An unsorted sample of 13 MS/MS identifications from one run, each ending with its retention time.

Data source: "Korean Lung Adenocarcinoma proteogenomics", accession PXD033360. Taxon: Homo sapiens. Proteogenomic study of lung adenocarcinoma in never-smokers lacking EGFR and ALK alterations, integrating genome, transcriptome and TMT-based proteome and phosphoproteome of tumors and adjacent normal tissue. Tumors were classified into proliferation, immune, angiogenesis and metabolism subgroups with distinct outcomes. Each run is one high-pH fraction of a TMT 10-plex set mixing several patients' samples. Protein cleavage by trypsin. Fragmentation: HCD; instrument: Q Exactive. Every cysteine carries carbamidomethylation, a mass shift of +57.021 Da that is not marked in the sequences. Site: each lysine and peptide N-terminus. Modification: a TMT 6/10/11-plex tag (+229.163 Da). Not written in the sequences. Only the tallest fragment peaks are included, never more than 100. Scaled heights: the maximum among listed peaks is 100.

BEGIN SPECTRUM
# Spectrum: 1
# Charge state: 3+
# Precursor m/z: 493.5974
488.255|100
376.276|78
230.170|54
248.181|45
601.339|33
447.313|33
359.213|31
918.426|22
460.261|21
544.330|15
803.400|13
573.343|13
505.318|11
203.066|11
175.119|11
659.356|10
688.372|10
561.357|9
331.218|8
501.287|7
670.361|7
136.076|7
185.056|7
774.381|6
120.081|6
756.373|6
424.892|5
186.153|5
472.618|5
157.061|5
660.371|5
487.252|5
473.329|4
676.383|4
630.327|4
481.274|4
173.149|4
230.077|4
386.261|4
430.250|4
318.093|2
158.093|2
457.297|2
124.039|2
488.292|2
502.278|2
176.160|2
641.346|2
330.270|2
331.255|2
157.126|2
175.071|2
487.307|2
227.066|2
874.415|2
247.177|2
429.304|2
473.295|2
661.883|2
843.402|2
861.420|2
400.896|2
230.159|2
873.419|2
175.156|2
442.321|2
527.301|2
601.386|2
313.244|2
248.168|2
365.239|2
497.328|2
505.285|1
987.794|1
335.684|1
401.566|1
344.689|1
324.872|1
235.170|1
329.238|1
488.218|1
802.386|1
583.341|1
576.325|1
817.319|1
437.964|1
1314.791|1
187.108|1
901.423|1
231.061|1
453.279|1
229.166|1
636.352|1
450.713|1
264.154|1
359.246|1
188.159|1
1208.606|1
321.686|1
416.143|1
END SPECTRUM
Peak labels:
| m/z | ion |
|---|---|
| 376.276 | y1 +K |
| 447.313 | y2 +A |
| 561.357 | y3 +N |
| 676.383 | y4 +D |
| 359.213 | b1 +E |
| 488.255 | b2 +E |
| 601.339 | b3 +I |
| 688.372 | b4 +S |
| 803.400 | b5 +D |
| 918.426 | b6 +D |
| 359.246 | y1-NH3 |
| 429.304 | y2-H2O |
| 544.330 | y3-NH3 |
| 659.356 | y4-NH3 |
| 774.381 | y5-NH3 |
| 861.420 | y6-NH3 |
| 670.361 | b4-H2O |
| 331.218 | a1 |
| 460.261 | a2 |
| 573.343 | a3 |
| 175.071 | internal SD-CO |
| 185.056 | internal SD-H2O |
| 203.066 | internal SD |
| 230.077 | internal DN |
| 231.061 | internal DD |
| 318.093 | internal SDD |
| 416.143 | internal DDNA |
| 230.170 | cleaved tag |
Best match: EEISDDNAK
Confidence: 99%
RT: 97.7 min

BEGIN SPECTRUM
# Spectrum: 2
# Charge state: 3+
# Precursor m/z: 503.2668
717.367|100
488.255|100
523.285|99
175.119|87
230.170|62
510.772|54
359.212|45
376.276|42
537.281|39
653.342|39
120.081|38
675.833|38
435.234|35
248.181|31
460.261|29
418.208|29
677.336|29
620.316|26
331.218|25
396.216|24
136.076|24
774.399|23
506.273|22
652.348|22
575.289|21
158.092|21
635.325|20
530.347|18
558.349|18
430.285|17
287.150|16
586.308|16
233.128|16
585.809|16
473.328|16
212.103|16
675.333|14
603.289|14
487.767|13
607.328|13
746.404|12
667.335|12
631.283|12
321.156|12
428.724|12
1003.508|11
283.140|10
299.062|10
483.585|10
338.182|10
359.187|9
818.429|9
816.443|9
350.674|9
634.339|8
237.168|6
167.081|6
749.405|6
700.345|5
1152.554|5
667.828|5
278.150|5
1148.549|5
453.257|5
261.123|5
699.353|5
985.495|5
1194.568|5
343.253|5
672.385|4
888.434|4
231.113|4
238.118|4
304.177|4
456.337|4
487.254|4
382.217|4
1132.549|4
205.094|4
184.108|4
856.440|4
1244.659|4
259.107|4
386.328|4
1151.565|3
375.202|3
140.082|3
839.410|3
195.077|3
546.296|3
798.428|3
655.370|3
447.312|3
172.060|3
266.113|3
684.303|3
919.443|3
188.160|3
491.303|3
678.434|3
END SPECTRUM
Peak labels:
| m/z | ion |
|---|---|
| 175.119 | y1 +R |
| 338.182 | y2 +Y |
| 435.234 | y3 +P |
| 506.273 | y4 +A |
| 620.316 | y5 +N |
| 717.367 | y6 +P |
| 359.187 | y6²⁺ |
| 510.772 | y8²⁺ +FR |
| 575.289 | y9²⁺ +E |
| 359.212 | b1 +E |
| 488.255 | b2 +E |
| 635.325 | b3 +F |
| 396.216 | b4²⁺ +R |
| 537.281 | b7²⁺ +PNA |
| 585.809 | b8²⁺ +P |
| 667.335 | b9²⁺ +Y |
| 158.092 | y1-NH3 |
| 321.156 | y2-NH3 |
| 418.208 | y3-NH3 |
| 603.289 | y5-NH3 |
| 700.345 | y6-NH3 |
| 350.674 | y6-NH3²⁺ |
| 856.440 | y7-NH3 |
| 428.724 | y7-NH3²⁺ |
| 1003.508 | y8-NH3 |
| 1132.549 | y9-NH3 |
| 774.399 | b4-NH3 |
| 985.495 | b6-NH3 |
| 331.218 | a1 |
| 460.261 | a2 |
| 607.328 | a3 |
| 184.108 | internal PN-CO |
| 212.103 | internal PN |
| 233.128 | internal PY-CO |
| 261.123 | internal PY |
| 283.140 | internal PNA |
| 304.177 | internal FR |
| 120.081 | imm F |
| 136.076 | imm Y |
| 230.170 | cleaved tag |
| 586.308 | b8²⁺ M+1 |
Best match: EEFRPNAPYR
Confidence: 99%
RT: 98.8 min

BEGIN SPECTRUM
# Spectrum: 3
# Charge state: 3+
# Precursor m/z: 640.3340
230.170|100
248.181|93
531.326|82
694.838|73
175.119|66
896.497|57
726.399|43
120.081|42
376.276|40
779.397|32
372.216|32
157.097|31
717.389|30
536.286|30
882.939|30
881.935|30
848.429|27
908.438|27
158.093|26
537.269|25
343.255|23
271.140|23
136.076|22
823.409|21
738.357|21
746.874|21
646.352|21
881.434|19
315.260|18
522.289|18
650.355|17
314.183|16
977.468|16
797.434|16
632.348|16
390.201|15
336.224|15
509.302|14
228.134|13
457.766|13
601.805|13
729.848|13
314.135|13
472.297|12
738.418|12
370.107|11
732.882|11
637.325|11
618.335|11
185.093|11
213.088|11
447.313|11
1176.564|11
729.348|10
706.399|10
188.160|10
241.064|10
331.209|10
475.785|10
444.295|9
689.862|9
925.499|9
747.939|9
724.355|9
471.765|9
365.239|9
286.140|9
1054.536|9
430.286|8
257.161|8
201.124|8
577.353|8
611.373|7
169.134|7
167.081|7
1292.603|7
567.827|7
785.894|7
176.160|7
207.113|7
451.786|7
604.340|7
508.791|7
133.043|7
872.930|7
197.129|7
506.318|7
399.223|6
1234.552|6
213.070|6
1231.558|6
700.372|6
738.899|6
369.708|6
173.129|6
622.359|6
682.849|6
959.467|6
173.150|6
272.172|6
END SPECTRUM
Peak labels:
| m/z | ion |
|---|---|
| 175.119 | y1 +R |
| 331.209 | y3 +GV |
| 444.295 | y4 +L |
| 531.326 | y5 +S |
| 646.352 | y6 +D |
| 717.389 | y7 +A |
| 848.429 | y8 +M |
| 977.468 | y9 +E |
| 1176.564 | y11 +AQ |
| 724.355 | y13²⁺ +RD |
| 343.255 | b1 +I |
| 472.297 | b2 +E |
| 372.216 | b4²⁺ +RD |
| 471.765 | b6²⁺ +AQ |
| 536.286 | b7²⁺ +E |
| 601.805 | b8²⁺ +M |
| 637.325 | b9²⁺ +A |
| 694.838 | b10²⁺ +D |
| 738.357 | b11²⁺ +S |
| 823.409 | b13²⁺ +LG |
| 158.093 | y1-NH3 |
| 257.161 | y2-NH3 |
| 314.183 | y3-NH3 |
| 959.467 | y9-H2O |
| 611.373 | b3-NH3 |
| 726.399 | b4-NH3 |
| 797.434 | b5-NH3 |
| 399.223 | b5-NH3²⁺ |
| 925.499 | b6-NH3 |
| 1054.536 | b7-NH3 |
| 729.348 | b11-H2O²⁺ |
| 729.848 | b11-NH3²⁺ |
| 785.894 | b12-H2O²⁺ |
| 315.260 | a1 |
| 157.097 | internal GV |
| 173.129 | internal SL-CO |
| 201.124 | internal SL |
| 230.170 | cleaved tag |
Best match: IERDAQEMADSLGVR
Confidence: 99%
RT: 150.3 min

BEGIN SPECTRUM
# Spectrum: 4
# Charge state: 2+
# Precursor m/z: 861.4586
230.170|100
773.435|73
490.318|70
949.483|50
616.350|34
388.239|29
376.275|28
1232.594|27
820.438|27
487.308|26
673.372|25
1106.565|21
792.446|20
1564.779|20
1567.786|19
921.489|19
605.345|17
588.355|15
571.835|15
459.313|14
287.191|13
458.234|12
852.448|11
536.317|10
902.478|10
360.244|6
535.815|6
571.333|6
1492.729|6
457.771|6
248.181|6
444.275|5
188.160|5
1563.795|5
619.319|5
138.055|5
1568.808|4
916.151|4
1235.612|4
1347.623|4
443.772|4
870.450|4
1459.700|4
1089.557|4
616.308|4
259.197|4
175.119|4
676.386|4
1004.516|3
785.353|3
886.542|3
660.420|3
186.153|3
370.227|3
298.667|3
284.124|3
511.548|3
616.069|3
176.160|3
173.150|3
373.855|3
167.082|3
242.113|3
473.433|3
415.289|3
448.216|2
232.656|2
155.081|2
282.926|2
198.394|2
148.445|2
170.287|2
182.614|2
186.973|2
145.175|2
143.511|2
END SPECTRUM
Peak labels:
| m/z | ion |
|---|---|
| 376.275 | y1 +K |
| 490.318 | y2 +N |
| 605.345 | y3 +D |
| 676.386 | y4 +A |
| 773.435 | y5 +P |
| 902.478 | y6 +E |
| 1106.565 | y8 +GF |
| 1235.612 | y9 +E |
| 287.191 | b1 +G |
| 388.239 | b2 +T |
| 487.308 | b3 +V |
| 616.350 | b4 +E |
| 673.372 | b5 +G |
| 820.438 | b6 +F |
| 949.483 | b7 +E |
| 1232.594 | b10 +PAD |
| 370.227 | b2-H2O |
| 259.197 | a1 |
| 360.244 | a2 |
| 459.313 | a3 |
| 588.355 | a4 |
| 792.446 | a6 |
| 921.489 | a7 |
| 852.448 | parent-H2O²⁺ |
| 284.124 | internal PAD |
| 230.170 | cleaved tag |
Best match: GTVEGFEPADNK
Confidence: 99%
RT: 123.4 min

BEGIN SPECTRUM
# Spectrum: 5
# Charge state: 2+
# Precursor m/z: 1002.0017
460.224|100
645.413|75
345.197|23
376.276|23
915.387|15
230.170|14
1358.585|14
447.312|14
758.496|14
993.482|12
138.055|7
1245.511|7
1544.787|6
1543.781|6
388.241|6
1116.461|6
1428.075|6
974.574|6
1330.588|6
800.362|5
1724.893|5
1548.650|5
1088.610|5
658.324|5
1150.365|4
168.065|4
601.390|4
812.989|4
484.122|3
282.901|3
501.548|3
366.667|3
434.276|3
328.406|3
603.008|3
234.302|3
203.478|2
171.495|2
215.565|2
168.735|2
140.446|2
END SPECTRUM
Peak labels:
| m/z | ion |
|---|---|
| 376.276 | y1 +K |
| 447.312 | y2 +A |
| 645.413 | y4 +PT |
| 758.496 | y5 +L |
| 974.574 | y7 +SE |
| 1088.610 | y8 +N |
| 1543.781 | y12 |
| 345.197 | b1 +D |
| 460.224 | b2 +D |
| 800.362 | b5 +PEN |
| 915.387 | b6 +D |
| 1116.461 | b8 +NS |
| 1245.511 | b9 +E |
| 1358.585 | b10 +L |
| 1330.588 | a10 |
| 993.482 | parent-NH3²⁺ |
| 230.170 | cleaved tag |
| 1544.787 | y12 M+1 |
Best match: DDPENDNSELPTAK
Confidence: 99%
RT: 116.7 min

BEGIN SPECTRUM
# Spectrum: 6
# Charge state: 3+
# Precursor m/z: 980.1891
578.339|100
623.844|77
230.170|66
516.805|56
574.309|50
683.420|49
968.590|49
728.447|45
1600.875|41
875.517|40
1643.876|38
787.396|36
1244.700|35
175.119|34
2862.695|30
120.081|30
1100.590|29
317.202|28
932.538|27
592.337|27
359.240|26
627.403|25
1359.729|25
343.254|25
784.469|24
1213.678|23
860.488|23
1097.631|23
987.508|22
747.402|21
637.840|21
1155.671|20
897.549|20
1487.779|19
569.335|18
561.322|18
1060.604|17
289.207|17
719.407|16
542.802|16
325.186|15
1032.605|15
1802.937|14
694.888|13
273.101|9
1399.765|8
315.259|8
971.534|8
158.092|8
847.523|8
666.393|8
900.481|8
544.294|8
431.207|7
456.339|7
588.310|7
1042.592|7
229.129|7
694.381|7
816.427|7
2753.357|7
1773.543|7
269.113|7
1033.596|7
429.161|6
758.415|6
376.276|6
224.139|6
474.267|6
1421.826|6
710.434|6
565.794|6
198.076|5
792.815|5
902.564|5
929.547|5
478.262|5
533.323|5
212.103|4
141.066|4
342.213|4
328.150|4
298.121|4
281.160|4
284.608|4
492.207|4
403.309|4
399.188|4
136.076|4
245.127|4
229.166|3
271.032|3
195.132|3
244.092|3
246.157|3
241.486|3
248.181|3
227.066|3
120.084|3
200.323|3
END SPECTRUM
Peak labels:
| m/z | ion |
|---|---|
| 175.119 | y1 +R |
| 246.157 | y2 +A |
| 359.240 | y3 +L |
| 683.420 | y6 +PNL |
| 342.213 | y6²⁺ |
| 784.469 | y7 +T |
| 897.549 | y8 +L |
| 968.590 | y9 +A |
| 1097.631 | y10 +E |
| 1244.700 | y11 +F |
| 1359.729 | y12 +D |
| 1487.779 | y13 +Q |
| 1600.875 | y14 +L |
| 343.254 | b1 +I |
| 456.339 | b2 +L |
| 627.403 | b4 +GN |
| 728.447 | b5 +T |
| 875.517 | b6 +F |
| 932.538 | b7 +G |
| 158.092 | y1-NH3 |
| 229.129 | y2-NH3 |
| 569.335 | y5-NH3 |
| 666.393 | y6-NH3 |
| 710.434 | b5-H2O |
| 315.259 | a1 |
| 847.523 | a6 |
| 325.186 | internal PNL |
| 120.081 | imm F |
| 230.170 | cleaved tag |
Best match: ILGNTFGM(ox)CVLQDFEALTPNLLAR
Confidence: 90%
RT: 179.3 min

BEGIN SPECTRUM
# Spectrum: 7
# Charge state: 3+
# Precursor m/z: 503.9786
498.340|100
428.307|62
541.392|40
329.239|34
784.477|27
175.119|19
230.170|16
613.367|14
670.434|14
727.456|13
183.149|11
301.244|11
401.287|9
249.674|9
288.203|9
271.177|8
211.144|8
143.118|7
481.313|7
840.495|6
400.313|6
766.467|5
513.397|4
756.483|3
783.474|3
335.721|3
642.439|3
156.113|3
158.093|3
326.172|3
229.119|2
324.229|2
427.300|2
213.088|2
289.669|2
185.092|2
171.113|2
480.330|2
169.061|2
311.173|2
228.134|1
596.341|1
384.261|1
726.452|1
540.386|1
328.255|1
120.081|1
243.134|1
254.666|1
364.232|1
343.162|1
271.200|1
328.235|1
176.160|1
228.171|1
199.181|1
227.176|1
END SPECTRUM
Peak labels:
| m/z | ion |
|---|---|
| 175.119 | y1 +R |
| 288.203 | y2 +L |
| 401.287 | y3 +I |
| 498.340 | y4 +P |
| 249.674 | y4²⁺ |
| 613.367 | y5 +D |
| 726.452 | y6 +I |
| 783.474 | y7 +G |
| 840.495 | y8 +G |
| 329.239 | b1 +V |
| 428.307 | b2 +V |
| 541.392 | b3 +L |
| 670.434 | b4 +E |
| 727.456 | b5 +G |
| 784.477 | b6 +G |
| 158.093 | y1-NH3 |
| 271.177 | y2-NH3 |
| 384.261 | y3-NH3 |
| 480.330 | y4-H2O |
| 481.313 | y4-NH3 |
| 596.341 | y5-NH3 |
| 766.467 | b6-H2O |
| 301.244 | a1 |
| 400.313 | a2 |
| 513.397 | a3 |
| 642.439 | a4 |
| 756.483 | a6 |
| 143.118 | internal GI-CO |
| 171.113 | internal GI |
| 183.149 | internal PI-CO |
| 185.092 | internal DP-CO |
| 199.181 | internal IL-CO |
| 211.144 | internal PI |
| 213.088 | internal DP |
| 227.176 | internal IL |
| 228.134 | internal GGI |
| 229.119 | internal ID |
| 243.134 | internal LE |
| 324.229 | internal PIL |
| 326.172 | internal IDP |
| 343.162 | internal GGID |
| 230.170 | cleaved tag |
Best match: VVLEGGIDPILR
Confidence: 99%
RT: 162.4 min

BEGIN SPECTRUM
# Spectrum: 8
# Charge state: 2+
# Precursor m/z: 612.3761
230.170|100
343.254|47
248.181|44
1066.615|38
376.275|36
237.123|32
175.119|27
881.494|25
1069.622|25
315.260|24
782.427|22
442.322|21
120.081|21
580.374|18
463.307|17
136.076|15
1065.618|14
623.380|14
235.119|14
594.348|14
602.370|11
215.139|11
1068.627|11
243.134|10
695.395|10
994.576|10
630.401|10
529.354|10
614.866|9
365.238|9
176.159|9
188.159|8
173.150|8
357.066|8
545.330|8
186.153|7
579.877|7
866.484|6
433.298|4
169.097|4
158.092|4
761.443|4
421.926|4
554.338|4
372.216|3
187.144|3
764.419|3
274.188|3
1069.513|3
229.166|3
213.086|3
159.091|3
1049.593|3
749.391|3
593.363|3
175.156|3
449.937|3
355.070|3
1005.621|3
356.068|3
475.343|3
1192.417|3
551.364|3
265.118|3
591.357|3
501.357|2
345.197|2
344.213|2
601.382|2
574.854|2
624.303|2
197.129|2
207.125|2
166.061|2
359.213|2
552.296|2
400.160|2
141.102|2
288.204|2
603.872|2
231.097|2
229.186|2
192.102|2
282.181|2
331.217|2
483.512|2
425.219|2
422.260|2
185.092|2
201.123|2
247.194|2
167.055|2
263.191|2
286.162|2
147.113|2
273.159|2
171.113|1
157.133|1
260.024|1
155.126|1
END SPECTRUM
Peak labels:
| m/z | ion |
|---|---|
| 376.275 | y1 +K |
| 463.307 | y2 +S |
| 594.348 | y3 +M |
| 695.395 | y4 +T |
| 782.427 | y5 +S |
| 881.494 | y6 +V |
| 343.254 | b1 +L |
| 442.322 | b2 +V |
| 529.354 | b3 +S |
| 630.401 | b4 +T |
| 761.443 | b5 +M |
| 764.419 | y5-H2O |
| 315.260 | a1 |
| 501.357 | a3 |
| 230.170 | cleaved tag |
Best match: LVSTMSK
Confidence: 98%
RT: 123.5 min

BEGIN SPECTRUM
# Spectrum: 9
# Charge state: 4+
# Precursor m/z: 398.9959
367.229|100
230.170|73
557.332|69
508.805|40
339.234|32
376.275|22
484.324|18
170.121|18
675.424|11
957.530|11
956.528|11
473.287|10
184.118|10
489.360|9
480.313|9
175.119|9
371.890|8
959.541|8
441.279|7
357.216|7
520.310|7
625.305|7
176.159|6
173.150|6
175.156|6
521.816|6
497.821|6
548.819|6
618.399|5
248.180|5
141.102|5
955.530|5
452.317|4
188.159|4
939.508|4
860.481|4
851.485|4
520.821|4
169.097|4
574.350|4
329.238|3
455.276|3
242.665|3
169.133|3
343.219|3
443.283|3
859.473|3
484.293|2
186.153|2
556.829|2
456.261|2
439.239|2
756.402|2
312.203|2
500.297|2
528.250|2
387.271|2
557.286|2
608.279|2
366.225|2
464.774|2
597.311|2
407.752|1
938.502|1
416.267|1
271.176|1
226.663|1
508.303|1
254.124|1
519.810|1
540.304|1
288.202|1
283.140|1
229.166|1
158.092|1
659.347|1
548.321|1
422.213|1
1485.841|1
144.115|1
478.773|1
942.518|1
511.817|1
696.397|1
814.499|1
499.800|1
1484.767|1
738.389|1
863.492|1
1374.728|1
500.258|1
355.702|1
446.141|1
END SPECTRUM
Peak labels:
| m/z | ion |
|---|---|
| 376.275 | y1 +K |
| 489.360 | y2 +I |
| 618.399 | y3 +E |
| 675.424 | y4 +G |
| 416.267 | y5²⁺ +R |
| 473.287 | y6²⁺ +N |
| 508.805 | y7²⁺ +A |
| 557.332 | y8²⁺ +P |
| 371.890 | y8³⁺ |
| 367.229 | b1 +H |
| 184.118 | b1²⁺ |
| 480.313 | b2 +I |
| 814.499 | y5-NH3 |
| 407.752 | y5-NH3²⁺ |
| 464.774 | y6-NH3²⁺ |
| 499.800 | y7-H2O²⁺ |
| 500.297 | y7-NH3²⁺ |
| 548.321 | y8-H2O²⁺ |
| 548.819 | y8-NH3²⁺ |
| 339.234 | a1 |
| 452.317 | a2 |
| 141.102 | internal PA-CO |
| 169.097 | internal PA |
| 283.140 | internal PAN |
| 439.239 | internal PANR |
| 625.305 | internal PANRGE |
| 230.170 | cleaved tag |
Best match: HIPANRGEIK
Confidence: 99%
RT: 84.2 min

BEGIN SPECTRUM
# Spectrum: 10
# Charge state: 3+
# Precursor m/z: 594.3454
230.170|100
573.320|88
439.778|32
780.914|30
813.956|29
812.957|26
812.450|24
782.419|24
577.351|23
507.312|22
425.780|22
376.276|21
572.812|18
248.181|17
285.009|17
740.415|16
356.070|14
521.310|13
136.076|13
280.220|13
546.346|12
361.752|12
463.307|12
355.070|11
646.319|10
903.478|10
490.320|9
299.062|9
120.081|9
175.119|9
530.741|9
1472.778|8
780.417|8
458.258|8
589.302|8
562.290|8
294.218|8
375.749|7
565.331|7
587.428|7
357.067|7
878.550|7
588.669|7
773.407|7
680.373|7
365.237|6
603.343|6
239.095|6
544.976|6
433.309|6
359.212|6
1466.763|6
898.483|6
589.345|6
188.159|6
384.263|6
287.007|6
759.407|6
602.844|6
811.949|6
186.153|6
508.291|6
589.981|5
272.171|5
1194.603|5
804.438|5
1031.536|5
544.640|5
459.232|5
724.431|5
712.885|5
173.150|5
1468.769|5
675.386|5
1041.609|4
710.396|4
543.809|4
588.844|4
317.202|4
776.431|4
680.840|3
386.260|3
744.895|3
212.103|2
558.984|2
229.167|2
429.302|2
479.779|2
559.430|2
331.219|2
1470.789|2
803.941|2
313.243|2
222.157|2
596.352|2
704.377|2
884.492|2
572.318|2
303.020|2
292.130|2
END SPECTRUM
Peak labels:
| m/z | ion |
|---|---|
| 376.276 | y1 +K |
| 490.320 | y2 +N |
| 577.351 | y3 +S |
| 740.415 | y4 +Y |
| 903.478 | y5 +Y |
| 1031.536 | y6 +Q |
| 1194.603 | y7 +Y |
| 587.428 | b1 +K |
| 294.218 | b1²⁺ |
| 375.749 | b2²⁺ +Y |
| 878.550 | b3 +Q |
| 439.778 | b3²⁺ |
| 1041.609 | b4 +Y |
| 521.310 | b4²⁺ |
| 602.844 | b5²⁺ +Y |
| 559.430 | a1 |
| 588.669 | parent-NH3³⁺ |
| 136.076 | imm Y |
| 230.170 | cleaved tag |
| 603.343 | b5²⁺ M+1 |
Best match: KYQYYSNK
Confidence: 99%
RT: 102.3 min

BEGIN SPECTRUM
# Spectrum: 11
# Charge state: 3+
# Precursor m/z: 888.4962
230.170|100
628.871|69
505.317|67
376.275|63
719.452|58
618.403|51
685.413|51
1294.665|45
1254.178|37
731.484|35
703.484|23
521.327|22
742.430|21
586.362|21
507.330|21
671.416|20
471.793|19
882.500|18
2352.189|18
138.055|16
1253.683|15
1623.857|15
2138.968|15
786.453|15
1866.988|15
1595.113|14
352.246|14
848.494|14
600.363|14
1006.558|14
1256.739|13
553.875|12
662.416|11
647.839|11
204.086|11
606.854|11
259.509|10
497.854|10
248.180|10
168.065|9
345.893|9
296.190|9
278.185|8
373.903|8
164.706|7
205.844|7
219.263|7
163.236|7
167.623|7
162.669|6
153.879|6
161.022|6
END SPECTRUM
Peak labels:
| m/z | ion |
|---|---|
| 376.275 | y1 +K |
| 505.317 | y2 +E |
| 618.403 | y3 +L |
| 719.452 | y4 +T |
| 848.494 | y5 +E |
| 1006.558 | y7 +GT |
| 1294.665 | y11 |
| 647.839 | y11²⁺ |
| 731.484 | b3 +GSK |
| 471.793 | b6²⁺ +PGG |
| 521.327 | b7²⁺ +V |
| 600.363 | b9²⁺ +GT |
| 1256.739 | b10 +G |
| 628.871 | b10²⁺ |
| 685.413 | b11²⁺ +L |
| 742.430 | b13²⁺ +GG |
| 703.484 | a3 |
| 882.500 | parent-H2O³⁺ |
| 230.170 | cleaved tag |
Best match: GSKPGGVGTGLGGSSGTETLEK
Confidence: 99%
RT: 118.6 min

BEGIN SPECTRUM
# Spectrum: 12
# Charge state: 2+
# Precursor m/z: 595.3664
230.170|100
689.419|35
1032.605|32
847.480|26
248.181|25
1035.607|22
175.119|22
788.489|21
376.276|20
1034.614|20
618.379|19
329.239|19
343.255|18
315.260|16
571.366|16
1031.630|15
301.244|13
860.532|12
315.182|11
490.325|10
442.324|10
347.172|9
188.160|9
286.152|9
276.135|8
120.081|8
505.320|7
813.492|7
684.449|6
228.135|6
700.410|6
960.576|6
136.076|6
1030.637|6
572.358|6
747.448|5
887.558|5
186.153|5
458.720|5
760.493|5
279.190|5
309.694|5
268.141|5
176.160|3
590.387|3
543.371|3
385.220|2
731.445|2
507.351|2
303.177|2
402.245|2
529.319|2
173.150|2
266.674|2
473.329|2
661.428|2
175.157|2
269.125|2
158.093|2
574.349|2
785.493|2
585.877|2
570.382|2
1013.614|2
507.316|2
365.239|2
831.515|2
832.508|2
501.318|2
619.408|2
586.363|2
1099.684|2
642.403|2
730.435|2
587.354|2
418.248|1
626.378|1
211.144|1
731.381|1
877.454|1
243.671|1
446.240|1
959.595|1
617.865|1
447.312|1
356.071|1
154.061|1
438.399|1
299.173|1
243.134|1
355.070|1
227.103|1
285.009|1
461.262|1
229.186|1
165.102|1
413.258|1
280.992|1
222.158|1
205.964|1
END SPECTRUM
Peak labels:
| m/z | ion |
|---|---|
| 175.119 | y1 +R |
| 303.177 | y2 +Q |
| 402.245 | y3 +V |
| 501.318 | y4 +V |
| 572.358 | y5 +A |
| 700.410 | y6 +Q |
| 847.480 | y7 +F |
| 343.255 | b1 +I |
| 490.325 | b2 +F |
| 618.379 | b3 +Q |
| 689.419 | b4 +A |
| 788.489 | b5 +V |
| 887.558 | b6 +V |
| 158.093 | y1-NH3 |
| 286.152 | y2-NH3 |
| 385.220 | y3-NH3 |
| 315.260 | a1 |
| 590.387 | a3 |
| 661.428 | a4 |
| 760.493 | a5 |
| 586.363 | parent-H2O²⁺ |
| 299.173 | internal QAV |
| 347.172 | internal FQA |
| 446.240 | internal FQAV |
| 120.081 | imm F |
| 230.170 | cleaved tag |
Best match: IFQAVVQR
Confidence: 99%
RT: 141.7 min

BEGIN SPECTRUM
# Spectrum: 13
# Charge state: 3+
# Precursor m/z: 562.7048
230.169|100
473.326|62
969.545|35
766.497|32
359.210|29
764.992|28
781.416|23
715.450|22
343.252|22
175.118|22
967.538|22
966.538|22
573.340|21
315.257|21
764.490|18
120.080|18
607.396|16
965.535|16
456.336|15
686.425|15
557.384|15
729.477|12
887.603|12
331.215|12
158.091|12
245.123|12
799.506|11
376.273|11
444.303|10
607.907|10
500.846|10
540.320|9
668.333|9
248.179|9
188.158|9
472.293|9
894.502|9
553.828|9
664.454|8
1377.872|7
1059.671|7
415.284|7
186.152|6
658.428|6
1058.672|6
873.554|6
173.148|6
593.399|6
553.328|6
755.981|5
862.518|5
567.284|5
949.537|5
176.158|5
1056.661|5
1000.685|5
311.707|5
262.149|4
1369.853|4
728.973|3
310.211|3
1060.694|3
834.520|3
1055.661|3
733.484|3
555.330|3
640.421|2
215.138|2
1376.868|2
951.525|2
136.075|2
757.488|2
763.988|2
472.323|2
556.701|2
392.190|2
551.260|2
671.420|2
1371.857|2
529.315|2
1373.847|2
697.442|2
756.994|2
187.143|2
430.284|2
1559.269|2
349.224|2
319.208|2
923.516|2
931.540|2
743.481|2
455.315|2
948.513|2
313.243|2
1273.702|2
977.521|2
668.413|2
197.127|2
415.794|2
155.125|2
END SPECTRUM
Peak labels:
| m/z | ion |
|---|---|
| 376.273 | y1 +K |
| 473.326 | y2 +P |
| 415.794 | y3²⁺ +K |
| 887.603 | y4 +G |
| 444.303 | y4²⁺ |
| 1000.685 | y5 +L |
| 500.846 | y5²⁺ |
| 557.384 | y6²⁺ +L |
| 607.907 | y7²⁺ +T |
| 664.454 | y8²⁺ +L |
| 359.210 | b1 +E |
| 472.293 | b2 +L |
| 573.340 | b3 +T |
| 686.425 | b4 +L |
| 799.506 | b5 +L |
| 607.396 | b7²⁺ +GK |
| 455.315 | y2-H2O |
| 555.330 | b3-H2O |
| 668.413 | b4-H2O |
| 331.215 | a1 |
| 658.428 | a4 |
| 556.701 | parent-H2O³⁺ |
| 230.169 | cleaved tag |
Best match: ELTLLGKPK
Confidence: 90%
RT: 138.3 min